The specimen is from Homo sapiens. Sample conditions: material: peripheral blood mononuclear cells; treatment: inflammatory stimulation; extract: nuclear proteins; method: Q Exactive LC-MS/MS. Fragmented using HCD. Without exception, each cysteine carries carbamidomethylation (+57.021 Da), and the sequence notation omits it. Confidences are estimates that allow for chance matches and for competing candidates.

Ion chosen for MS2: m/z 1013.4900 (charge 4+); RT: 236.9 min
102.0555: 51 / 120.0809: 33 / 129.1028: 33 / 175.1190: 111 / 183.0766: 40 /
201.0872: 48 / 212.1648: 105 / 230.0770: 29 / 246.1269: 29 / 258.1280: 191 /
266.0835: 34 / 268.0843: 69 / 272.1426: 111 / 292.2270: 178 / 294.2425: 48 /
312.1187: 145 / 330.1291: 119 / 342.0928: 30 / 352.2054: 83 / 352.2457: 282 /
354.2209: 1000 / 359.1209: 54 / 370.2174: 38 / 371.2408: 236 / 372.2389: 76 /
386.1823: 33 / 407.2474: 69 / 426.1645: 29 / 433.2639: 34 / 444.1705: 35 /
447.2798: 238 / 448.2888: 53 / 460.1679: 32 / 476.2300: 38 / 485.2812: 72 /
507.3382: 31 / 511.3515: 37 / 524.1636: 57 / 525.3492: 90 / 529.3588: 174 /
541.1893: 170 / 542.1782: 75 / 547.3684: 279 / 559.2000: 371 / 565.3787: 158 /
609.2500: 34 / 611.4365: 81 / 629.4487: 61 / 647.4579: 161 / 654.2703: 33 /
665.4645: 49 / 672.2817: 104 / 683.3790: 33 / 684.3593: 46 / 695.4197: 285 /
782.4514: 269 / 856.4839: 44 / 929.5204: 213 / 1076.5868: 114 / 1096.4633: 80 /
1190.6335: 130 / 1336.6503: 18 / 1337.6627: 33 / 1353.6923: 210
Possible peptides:
1. TVQSTTGHCVHMRGLPYKATEN(+0.98)DIYNFFSPLNPVR [tentative]
2. TVQSTTGHCVHMRGLPYKATENDIYNFFSPLNPVR isolated at M+1 [speculative]
3. TVQ(+0.98)STTGHCVHMRGLPYKATENDIYNFFSPLNPVR [speculative]
Protein: Heterogeneous nuclear ribonucleoprotein F (HNRNPF, P52597)
Residues: 282-316
Organism: Homo sapiens
Measured neutral mass: 4049.931 Da
Peak annotations, taking the likeliest candidate:
175.12 → y1
371.24 → y3
485.28 → y4
695.42 → y6
782.45 → y7
929.52 → y8
1076.59 → y9
1190.63 → y10
1353.69 → y11
102.06 → imm. E
120.08 → imm. F